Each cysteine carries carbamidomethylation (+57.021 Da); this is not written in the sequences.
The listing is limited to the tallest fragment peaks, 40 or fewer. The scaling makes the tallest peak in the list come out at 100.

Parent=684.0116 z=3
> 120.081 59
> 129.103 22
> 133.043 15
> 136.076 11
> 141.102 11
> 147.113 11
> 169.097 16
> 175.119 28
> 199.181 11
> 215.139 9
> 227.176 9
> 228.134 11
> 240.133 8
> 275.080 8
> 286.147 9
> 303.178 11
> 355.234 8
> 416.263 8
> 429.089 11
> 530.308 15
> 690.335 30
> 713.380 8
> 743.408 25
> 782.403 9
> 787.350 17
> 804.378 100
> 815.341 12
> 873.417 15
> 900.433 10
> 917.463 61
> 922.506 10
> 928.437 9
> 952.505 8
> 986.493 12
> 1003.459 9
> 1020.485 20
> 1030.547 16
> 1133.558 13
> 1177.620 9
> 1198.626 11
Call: EKLDNLCFLINCNLQR
ID confidence: 0.98
Not ruled out: -
Modified residues: only the fixed ones
Theoretical neutral mass: 2049.0136 Da
Mass error: -0.3 ppm
Backbone bonds with an ion: 10 of 15
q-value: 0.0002
Species: Vibrio cholerae
Neutral mass: 2049.013 Da
Stretches of unproven order: E1-L6
Identified fragments: 120.081 immonium F, 133.043 immonium C(cam), 175.119 y1, 199.181 LI-CO internal, 227.176 LI internal, 228.134 NL internal, 240.133 b2-H2O, 275.080 NC internal, 286.147 y2-NH3, 303.178 y2, 416.263 y3, 530.308 y4, 690.335 y5, 713.380 b6, 787.350 y6-NH3, 804.378 y6, 873.417 b7, 900.433 y7-NH3, 917.463 y7, 1003.459 b8-NH3, 1020.485 b8, 1030.547 y8, 1133.558 b9, 1177.620 y9

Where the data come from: Sampled organism(s): Vibrio cholerae O1 biovar El Tor str. N16961. Experimental condition: strain: N16961; material: membrane fraction; fraction: gel band 10. Digestion protease: trypsin. Instrument = Orbitrap Fusion Lumos.